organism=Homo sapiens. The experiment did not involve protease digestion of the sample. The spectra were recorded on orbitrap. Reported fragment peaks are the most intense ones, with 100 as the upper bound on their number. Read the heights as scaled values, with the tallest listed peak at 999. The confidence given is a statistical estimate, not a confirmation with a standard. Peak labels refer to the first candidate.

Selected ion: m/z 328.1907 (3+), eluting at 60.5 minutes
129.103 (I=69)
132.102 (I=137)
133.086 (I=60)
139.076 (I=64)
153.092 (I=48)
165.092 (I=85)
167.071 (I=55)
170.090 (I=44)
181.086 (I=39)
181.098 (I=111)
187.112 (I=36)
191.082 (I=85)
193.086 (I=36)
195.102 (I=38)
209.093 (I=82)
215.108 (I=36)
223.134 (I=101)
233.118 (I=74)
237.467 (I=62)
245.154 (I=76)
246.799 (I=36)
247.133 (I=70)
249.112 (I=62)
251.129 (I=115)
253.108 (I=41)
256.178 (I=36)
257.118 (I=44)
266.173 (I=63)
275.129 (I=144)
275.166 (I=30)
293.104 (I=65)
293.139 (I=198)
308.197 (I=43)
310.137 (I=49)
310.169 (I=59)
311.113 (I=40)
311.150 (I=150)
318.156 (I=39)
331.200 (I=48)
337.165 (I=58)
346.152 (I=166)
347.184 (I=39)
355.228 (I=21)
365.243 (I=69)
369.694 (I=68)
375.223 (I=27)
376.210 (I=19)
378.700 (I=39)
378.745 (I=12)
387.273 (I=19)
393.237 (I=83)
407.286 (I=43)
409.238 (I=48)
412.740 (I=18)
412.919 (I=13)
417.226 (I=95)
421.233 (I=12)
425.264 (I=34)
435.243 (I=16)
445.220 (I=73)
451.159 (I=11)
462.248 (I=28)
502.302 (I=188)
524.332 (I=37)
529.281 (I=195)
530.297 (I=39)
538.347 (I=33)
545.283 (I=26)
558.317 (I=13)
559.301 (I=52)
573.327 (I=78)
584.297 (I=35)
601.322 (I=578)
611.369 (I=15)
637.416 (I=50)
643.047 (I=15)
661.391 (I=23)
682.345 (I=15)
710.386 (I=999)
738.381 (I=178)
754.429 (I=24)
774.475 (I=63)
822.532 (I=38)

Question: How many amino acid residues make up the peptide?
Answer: 8 amino acid residues.

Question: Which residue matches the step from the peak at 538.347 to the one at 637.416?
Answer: Gap: 99.069 | Match: valine (V) | Residue mass: 99.068

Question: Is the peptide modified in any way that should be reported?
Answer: Yes. To be listed: cyclisation to pyroglutamate on the N-terminus.

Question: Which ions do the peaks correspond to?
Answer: 132.10 is y1, 181.10 is a2, 191.08 is b2-H2O, 209.09 is b2, 318.16 is a3, 346.15 is b3, 369.69 is b6(2+), 393.24 is int(HVR), 417.23 is a4, 445.22 is b4, 530.30 is int(HVRH), 538.35 is y4, 573.33 is a5, 584.30 is b5-NH3, 601.32 is b5, 637.42 is y5, 710.39 is a6, 738.38 is b6, 774.48 is y6

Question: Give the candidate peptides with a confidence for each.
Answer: [Gln->pyro-Glu]-QPHVRHLL
P(correct): 99%

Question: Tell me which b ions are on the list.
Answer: b2, b3, b4, b5 and b6.